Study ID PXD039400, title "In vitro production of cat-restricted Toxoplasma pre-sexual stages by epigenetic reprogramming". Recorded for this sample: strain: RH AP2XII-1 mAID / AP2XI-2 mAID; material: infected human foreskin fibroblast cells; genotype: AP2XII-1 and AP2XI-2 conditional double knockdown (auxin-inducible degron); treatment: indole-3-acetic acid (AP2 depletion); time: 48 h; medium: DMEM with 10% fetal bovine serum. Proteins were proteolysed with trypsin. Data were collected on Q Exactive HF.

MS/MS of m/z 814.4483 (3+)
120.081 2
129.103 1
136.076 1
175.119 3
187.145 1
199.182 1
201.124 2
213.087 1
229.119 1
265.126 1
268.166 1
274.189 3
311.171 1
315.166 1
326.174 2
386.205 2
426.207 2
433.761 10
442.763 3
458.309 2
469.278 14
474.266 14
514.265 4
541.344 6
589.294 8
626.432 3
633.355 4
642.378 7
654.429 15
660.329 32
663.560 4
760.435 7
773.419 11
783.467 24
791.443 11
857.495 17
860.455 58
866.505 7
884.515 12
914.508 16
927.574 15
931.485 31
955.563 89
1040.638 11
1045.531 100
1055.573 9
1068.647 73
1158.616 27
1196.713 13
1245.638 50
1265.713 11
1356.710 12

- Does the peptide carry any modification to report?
  None to report.

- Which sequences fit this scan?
  #1 RAVTLLETALQSLNASIADAEVR (confidence 90%)

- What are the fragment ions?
  y1 (175.119), y2 (274.189), y4 (474.266), y5 (589.294), y6 (660.329), y7 (773.419), y8 (860.455), y9 (931.485), y10 (1045.531), y11 (1158.616), y12 (1245.638), b5 (541.344), b6 (654.429), b7 (783.467), b8 (884.515), b8 2+ (442.763), b9 (955.563), b10 (1068.647), b11 (1196.713), b12 2+ (642.378), b15 2+ (791.443), y3-NH3 (386.205), y10-H2O 2+ (514.265), b8-H2O (866.505), b8-H2O 2+ (433.761), b9-H2O 2+ (469.278), b12-H2O (1265.713), b12-H2O 2+ (633.355), a6 (626.432), VT internal (201.124), EV internal (229.119), SLN internal (315.166)